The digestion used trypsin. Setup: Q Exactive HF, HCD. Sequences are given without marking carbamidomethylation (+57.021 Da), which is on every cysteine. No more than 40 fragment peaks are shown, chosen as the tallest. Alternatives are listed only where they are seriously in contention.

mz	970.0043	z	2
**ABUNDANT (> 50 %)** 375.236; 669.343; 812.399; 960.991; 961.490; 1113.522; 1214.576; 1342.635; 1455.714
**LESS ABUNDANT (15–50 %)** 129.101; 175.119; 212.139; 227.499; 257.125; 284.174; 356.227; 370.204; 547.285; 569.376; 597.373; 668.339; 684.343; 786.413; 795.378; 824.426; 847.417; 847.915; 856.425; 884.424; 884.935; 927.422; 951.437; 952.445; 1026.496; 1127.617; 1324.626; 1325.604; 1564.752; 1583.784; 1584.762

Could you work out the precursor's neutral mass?
Computed: 1937.994 Da. Method: (m/z − 1.00728) × 2.

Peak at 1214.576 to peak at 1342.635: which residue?
The step is 128.059; glutamine (Q) has residue mass 128.059 and matches it.

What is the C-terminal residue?
Residue: arginine (R).

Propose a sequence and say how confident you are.
KVQQLQTSVDQHGDSLR (near certain, 99%)

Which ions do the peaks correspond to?
m/z 175.119: y1
m/z 375.236: y3
m/z 547.285: y5
m/z 684.343: y6
m/z 812.399: y7
m/z 927.422: y8
m/z 1026.496: y9
m/z 1113.522: y10
m/z 1214.576: y11
m/z 1342.635: y12
m/z 1455.714: y13
m/z 1583.784: y14
m/z 856.425: y15^2+
m/z 356.227: b3
m/z 597.373: b5
m/z 1127.617: b10
m/z 1564.752: b14
m/z 795.378: y7-17
m/z 1324.626: y12-18
m/z 1325.604: y12-17
m/z 847.417: y15-18^2+
m/z 847.915: y15-17^2+
m/z 569.376: a5
m/z 960.991: p-18^2+
m/z 961.490: p-17^2+
m/z 257.125: int(QQ)

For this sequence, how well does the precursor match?
The calculated m/z comes out at 970.0032, for an error of +1.1 ppm.

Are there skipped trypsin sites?
Yes, 1; the enzyme did not cut after K1.

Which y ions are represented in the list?
y1, y3, y5, y6, y7, y8, y9, y10, y11, y12, y13, y14 and y15.